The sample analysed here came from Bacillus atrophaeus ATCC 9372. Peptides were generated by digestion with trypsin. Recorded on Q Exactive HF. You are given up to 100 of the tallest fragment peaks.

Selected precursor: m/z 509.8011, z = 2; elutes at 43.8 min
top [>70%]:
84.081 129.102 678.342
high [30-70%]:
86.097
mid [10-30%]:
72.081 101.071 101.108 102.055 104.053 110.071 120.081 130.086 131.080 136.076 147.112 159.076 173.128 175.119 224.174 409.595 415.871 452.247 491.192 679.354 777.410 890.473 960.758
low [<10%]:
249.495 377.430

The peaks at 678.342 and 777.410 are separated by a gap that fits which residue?
The gap amounts to 99.068; the matching residue is valine (V) at residue mass 99.068.

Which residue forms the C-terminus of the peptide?
K, that is, lysine.

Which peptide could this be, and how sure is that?
KLVPESFAK [almost certain]

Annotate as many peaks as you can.
72.081 imm V, 84.081 imm K-NH3, 86.097 imm L/I, 101.108 a1+, 102.055 imm E, 120.081 imm F, 129.102 y1-H2O+, 130.086 y1-NH3+, 147.112 y1+, 224.174 b2-H2O+, 452.247 y4+, 678.342 y6+, 777.410 y7+

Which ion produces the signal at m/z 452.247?
That peak, m/z 452.247, is y4+: the last 4 residues (SFAK), charge 1+.